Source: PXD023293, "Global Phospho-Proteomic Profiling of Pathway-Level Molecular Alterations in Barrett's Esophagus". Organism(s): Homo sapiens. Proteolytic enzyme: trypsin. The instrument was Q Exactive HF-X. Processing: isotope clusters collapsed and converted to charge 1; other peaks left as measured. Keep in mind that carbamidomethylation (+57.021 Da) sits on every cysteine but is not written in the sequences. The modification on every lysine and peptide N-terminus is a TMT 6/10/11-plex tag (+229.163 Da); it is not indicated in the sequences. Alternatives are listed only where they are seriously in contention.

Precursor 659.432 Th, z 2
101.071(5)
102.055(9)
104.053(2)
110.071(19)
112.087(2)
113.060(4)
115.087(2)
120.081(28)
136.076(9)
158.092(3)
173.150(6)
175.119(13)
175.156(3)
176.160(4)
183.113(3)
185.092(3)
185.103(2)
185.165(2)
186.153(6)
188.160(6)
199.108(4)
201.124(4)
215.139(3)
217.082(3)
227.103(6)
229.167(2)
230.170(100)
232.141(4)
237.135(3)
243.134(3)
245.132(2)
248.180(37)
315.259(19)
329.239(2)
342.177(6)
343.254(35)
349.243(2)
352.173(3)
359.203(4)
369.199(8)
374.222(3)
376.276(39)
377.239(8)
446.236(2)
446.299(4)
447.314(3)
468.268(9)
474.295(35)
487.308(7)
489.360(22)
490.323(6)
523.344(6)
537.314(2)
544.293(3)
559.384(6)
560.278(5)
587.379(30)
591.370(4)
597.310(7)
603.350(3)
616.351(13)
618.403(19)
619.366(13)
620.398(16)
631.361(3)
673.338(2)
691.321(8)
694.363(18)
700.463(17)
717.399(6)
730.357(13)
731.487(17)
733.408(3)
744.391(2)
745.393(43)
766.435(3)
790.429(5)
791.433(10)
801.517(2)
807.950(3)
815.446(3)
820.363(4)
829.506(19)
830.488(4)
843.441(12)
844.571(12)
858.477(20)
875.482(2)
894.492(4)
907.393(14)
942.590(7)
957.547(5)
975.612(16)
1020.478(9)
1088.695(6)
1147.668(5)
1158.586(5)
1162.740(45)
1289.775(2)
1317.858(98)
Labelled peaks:
* 376.276 = y1 +K
* 489.360 = y2 +L
* 618.403 = y3 +E
* 731.487 = y4 +I
* 844.571 = y5 +L
* 975.612 = y6 +M
* 343.254 = b1 +L
* 474.295 = b2 +M
* 587.379 = b3 +L
* 700.463 = b4 +I
* 829.506 = b5 +E
* 942.590 = b6 +L
* 315.259 = a1
* 446.299 = a2
* 559.384 = a3
* 801.517 = a5
* 1317.858 = p
* 102.055 = immonium E
* 104.053 = immonium M
* 230.170 = tag ion
Plausible peptides: {"LMLIELK": 0.99}
Modified residues: only the fixed ones | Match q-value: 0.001 | Taxon: Homo sapiens | Observed mass: 1316.849 Da | Residues whose order the peaks leave open: none